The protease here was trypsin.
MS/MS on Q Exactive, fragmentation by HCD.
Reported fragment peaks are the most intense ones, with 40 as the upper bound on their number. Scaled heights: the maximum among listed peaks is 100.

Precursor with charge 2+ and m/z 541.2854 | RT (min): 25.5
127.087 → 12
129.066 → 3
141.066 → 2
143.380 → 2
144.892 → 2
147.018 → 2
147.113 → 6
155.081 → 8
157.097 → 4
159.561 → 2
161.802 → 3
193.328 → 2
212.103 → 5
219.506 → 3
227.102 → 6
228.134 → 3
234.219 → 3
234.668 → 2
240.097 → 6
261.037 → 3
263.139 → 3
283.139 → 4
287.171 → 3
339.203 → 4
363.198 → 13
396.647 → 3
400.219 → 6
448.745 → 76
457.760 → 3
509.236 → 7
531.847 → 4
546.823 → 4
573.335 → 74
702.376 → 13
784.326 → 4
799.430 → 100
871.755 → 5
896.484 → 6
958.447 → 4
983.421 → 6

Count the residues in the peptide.
It contains 11 residues.

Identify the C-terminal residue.
R = arginine.

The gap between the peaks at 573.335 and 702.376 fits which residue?
Gap: 129.041 | Match: glutamate (E) | Residue mass: 129.043

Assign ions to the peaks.
363.198 y3
573.335 y5
287.171 y5^2
702.376 y6
799.430 y7
400.219 y7^2
896.484 y8
448.745 y8^2
129.066 b2
283.139 b4
509.236 b6
127.087 int(GP-CO)
155.081 int(GP)
212.103 int(GGP)
227.102 int(PE)

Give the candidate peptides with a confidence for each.
AGGPPEPISTR (very high, 99%)

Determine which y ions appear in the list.
y3, y5, y6, y7 and y8.